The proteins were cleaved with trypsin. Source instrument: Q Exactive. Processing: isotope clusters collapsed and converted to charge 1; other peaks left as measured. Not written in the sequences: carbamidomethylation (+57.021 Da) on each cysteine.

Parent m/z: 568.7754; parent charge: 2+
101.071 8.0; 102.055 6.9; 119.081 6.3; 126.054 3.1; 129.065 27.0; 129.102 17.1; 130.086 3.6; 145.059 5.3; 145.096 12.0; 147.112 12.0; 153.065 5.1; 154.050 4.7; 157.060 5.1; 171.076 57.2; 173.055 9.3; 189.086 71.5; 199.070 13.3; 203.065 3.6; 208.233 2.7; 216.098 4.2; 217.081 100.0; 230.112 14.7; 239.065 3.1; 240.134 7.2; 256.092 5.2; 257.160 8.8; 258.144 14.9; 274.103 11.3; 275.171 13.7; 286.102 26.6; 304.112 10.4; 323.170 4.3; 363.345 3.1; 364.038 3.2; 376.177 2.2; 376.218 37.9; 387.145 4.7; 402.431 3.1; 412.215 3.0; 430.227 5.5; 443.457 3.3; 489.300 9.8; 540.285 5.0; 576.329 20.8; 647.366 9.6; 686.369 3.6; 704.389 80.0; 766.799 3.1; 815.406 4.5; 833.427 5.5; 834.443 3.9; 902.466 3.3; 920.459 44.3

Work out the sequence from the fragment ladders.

Precursor neutral mass is 1135.536 Da (m/z 568.7754, charge state 2+).

y ladder, read from the C-terminal end, beginning with water plus a proton (19.018):
y1 147.112: +128.094 = K
y2 275.171: +128.059 = Q
y3 376.218: +101.047 = T
y4 489.300: +113.082 = L/I
y5 576.329: +87.029 = S
y6 647.366: +71.037 = A
y7 704.389: +57.023 = G
y8 833.427: +129.038 = E
y9 920.459: +87.032 = S
Delta mass, final y ion to intact peptide (MH+): 216.08 = a gap that may be D + T, or E + S (this step gives no order)

b ladder, read from the N-terminal end, beginning with a proton (1.007):
b2 217.081: +216.074 = a gap that may be D + T, or E + S (this step gives no order)
b3 304.112: +87.031 = S

Reading, N- to C-terminus: (216.074 Da)SEGASLTQK (unresolved stretches are given as masses). L = Leu or Ile.

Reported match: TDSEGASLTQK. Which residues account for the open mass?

The gap of 216.074 is TD, calculated 216.075.
Peptide mass: 1135.536 Da (calculated).

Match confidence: 99%
Peak labels:
101.071 → imm. Q
102.055 → imm. E
129.065 → int(GA)
129.102 → y1-H2O+
130.086 → y1-NH3+
147.112 → y1+
189.086 → a2+
199.070 → b2-H2O+
203.065 → int(DS)
216.098 → int(GAS)
217.081 → b2+
230.112 → int(TQ)
256.092 → int(SEG-H2O)
257.160 → y2-H2O+
258.144 → y2-NH3+
274.103 → int(SEG)
275.171 → y2+
286.102 → b3-H2O+
304.112 → b3+
376.218 → y3+
430.227 → int(SLTQ)
489.300 → y4+
576.329 → y5+
647.366 → y6+
686.369 → y7-H2O+
704.389 → y7+
815.406 → y8-H2O+
833.427 → y8+
902.466 → y9-H2O+
920.459 → y9+